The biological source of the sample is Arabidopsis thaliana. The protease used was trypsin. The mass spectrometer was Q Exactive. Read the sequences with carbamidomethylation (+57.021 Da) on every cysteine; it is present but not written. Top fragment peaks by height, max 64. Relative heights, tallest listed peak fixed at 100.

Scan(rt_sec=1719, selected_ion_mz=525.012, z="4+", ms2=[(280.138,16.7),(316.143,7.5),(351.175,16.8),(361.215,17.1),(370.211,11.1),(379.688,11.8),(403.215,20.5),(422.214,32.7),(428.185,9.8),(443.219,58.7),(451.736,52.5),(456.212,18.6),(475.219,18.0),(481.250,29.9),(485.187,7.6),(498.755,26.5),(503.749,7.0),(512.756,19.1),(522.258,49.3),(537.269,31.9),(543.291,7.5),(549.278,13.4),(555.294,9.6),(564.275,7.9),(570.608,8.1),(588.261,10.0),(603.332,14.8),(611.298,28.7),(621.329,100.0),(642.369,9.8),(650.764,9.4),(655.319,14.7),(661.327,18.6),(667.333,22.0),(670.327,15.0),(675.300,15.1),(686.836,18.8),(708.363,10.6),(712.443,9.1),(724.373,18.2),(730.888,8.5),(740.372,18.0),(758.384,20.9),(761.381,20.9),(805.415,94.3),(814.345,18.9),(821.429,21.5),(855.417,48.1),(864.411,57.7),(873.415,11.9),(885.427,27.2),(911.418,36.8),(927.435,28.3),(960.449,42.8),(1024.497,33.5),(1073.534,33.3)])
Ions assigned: 361.22 is y_3, 621.33 is y_5, 758.38 is y_6, 873.42 is y_7, 960.45 is y_8, 1073.53 is y_9, 537.27 is y_9 2+, 686.84 is y_12 2+, 864.41 is y_15 2+, 667.33 is y_18 3+, 370.21 is b_4, 911.42 is b_9, 456.21 is b_9 2+, 1024.50 is b_10, 512.76 is b_10 2+, 670.33 is b_13 2+, 740.37 is y_6-H2O, 855.42 is y_15-H2O 2+, 503.75 is b_10-H2O 2+, 661.33 is b_13-H2O 2+, 475.22 is internal PYVD, 485.19 is internal PEEE
Proposed peptide: PGSKPEEEGLLSDHPYVDK (0.99)
Modifications: none
Theoretical neutral mass: 2096.0062 Da
Share of listed intensity explained: 45%
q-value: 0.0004
Observed mass: 2096.019 Da
Order not shown by the fragments: G2-K4, P5-E7, E8-G9, P15-Y16, V17-K19